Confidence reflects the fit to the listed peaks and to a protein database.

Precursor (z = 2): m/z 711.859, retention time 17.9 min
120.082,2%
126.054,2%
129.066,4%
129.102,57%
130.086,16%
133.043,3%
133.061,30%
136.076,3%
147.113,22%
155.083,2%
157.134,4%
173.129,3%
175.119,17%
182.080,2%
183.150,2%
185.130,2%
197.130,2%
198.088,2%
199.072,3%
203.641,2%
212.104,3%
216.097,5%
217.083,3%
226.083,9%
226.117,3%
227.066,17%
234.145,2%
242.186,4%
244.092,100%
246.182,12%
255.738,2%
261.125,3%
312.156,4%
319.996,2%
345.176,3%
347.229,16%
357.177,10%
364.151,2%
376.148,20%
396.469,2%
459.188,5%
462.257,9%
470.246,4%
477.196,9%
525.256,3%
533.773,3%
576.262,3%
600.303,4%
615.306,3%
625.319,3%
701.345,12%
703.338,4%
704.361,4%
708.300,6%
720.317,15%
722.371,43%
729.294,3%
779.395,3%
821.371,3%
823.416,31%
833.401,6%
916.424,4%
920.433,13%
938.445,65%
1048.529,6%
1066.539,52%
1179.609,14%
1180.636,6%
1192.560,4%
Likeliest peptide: DQIKDTPYDTVK (99%)
PTMs: none; Elemental formula: C62H99N15O23; Monoisotopic mass: 1421.7038 Da; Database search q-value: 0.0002; Protein match: UDP-glucuronosyltransferase 1-3 (LOC413043, A0A7M7MKM0); Protein positions: 442-453; Species: Apis mellifera; Observed mass: 1421.703 Da; Residues whose order the peaks leave open: D1-Q2
Peak identities: [(129.102, "y(1)-H2O"), (130.086, "y(1)-NH3"), (136.076, "imm Y"), (147.113, "y(1)"), (199.072, "internal DT-H2O"), (216.097, "a(2)"), (217.083, "internal DT"), (226.083, "b(2)-H2O"), (227.066, "b(2)-NH3"), (242.186, "internal IK"), (244.092, "b(2)"), (246.182, "y(2)"), (261.125, "internal PY"), (345.176, "internal KDT"), (347.229, "y(3)"), (357.177, "b(3)"), (376.148, "internal PYD"), (462.257, "y(4)"), (477.196, "internal DTPY"), (525.256, "y(9)-NH3^2+"), (533.773, "y(9)^2+"), (576.262, "internal PYDTV"), (600.303, "b(5)"), (625.319, "y(5)"), (701.345, "b(6)"), (703.338, "p-NH3^2+"), (704.361, "y(6)-H2O"), (722.371, "y(6)"), (823.416, "y(7)"), (920.433, "y(8)-H2O"), (938.445, "y(8)"), (1048.529, "y(9)-H2O"), (1066.539, "y(9)")]

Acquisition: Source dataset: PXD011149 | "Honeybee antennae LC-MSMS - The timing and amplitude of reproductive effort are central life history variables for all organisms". Species of origin: Apis mellifera. The study asks why honey bees selected for royal jelly production raise far more queens, focusing on sensory differences in nurse bees. Antennal proteomes of nurse bees from unselected Italian bees and royal jelly bees (3 colonies each) were compared by label-free quantification. The digestion used trypsin. The peptides were measured on Q Exactive.